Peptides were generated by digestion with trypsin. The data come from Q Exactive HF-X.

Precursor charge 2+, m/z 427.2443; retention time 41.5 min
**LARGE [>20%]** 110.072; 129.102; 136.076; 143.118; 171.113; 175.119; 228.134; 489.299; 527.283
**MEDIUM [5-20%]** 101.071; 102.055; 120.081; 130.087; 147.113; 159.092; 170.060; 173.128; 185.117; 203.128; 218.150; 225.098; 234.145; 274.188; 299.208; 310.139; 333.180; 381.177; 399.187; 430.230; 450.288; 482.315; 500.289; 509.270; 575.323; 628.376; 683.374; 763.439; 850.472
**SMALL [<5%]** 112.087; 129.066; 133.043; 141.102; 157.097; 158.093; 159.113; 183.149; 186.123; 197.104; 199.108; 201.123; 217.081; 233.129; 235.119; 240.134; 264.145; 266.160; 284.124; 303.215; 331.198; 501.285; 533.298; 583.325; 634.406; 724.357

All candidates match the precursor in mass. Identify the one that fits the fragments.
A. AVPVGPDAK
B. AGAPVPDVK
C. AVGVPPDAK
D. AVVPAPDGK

C. In terms of matched b and y ions, the counts are 6 for A, 2 for B, 9 for C and 3 for D.

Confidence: 0.99
Ions assigned: 147.113: y1; 218.150: y2; 333.180: y3; 430.230: y4; 527.283: y5; 264.145: y5(2+); 683.374: y7; 171.113: b2; 228.134: b3; 129.102: y1-H2O; 130.087: y1-NH3; 201.123: y2-NH3; 509.270: y5-H2O; 143.118: a2; 284.124: internal-PDA; 310.139: internal-PPD; 381.177: internal-PPDA